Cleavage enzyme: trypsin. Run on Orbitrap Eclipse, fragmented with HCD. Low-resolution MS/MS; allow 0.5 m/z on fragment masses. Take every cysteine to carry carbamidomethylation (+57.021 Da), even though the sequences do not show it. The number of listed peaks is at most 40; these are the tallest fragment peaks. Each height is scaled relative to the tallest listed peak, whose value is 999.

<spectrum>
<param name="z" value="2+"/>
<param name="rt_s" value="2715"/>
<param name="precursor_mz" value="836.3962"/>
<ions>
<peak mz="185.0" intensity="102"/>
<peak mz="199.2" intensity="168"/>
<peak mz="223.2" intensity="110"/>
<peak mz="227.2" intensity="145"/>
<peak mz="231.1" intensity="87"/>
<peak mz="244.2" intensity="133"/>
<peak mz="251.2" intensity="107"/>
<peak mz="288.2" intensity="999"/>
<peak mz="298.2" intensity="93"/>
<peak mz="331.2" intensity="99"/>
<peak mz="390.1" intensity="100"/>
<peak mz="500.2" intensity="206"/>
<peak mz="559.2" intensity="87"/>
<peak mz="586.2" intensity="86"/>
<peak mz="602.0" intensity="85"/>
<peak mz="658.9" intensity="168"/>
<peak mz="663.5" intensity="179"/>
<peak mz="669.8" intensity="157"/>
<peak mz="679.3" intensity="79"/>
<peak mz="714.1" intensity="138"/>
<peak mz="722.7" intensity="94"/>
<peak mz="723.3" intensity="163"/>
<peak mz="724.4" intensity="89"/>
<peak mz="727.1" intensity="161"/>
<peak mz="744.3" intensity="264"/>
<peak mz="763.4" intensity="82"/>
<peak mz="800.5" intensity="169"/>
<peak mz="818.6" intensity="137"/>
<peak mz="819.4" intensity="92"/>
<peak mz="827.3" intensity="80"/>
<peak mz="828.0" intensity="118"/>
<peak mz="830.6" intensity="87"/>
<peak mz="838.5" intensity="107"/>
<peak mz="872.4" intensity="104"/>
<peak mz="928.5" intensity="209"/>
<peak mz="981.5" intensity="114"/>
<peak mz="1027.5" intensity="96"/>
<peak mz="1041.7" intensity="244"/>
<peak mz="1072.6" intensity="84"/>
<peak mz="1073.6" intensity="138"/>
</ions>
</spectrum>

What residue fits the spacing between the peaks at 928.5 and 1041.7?
The residue matching the gap of 113.2 is leucine or isoleucine (L/I), residue mass 113.1.

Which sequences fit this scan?
WFCHIQHYPDIR [99%]

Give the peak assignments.
288.2 = y2, 744.3 = b5, 1041.7 = y8, 928.5 = y7, 500.2 = y4, 663.5 = y5, 800.5 = y6, 669.8 = y10(2+), 872.4 = b6, 827.3 = precursor-H2O(2+)

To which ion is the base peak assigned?
The annotation at m/z 288.2 is y2, which stands for the last 2 residues (IR), charge 1+.

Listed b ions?
b5 and b6.

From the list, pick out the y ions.
y2, y4, y5, y6, y7, y8 and y10.

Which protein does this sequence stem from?
Eukaryotic translation elongation factor 1 epsilon-1 (Eef1e1, Q9D1M4), residues 145 to 156.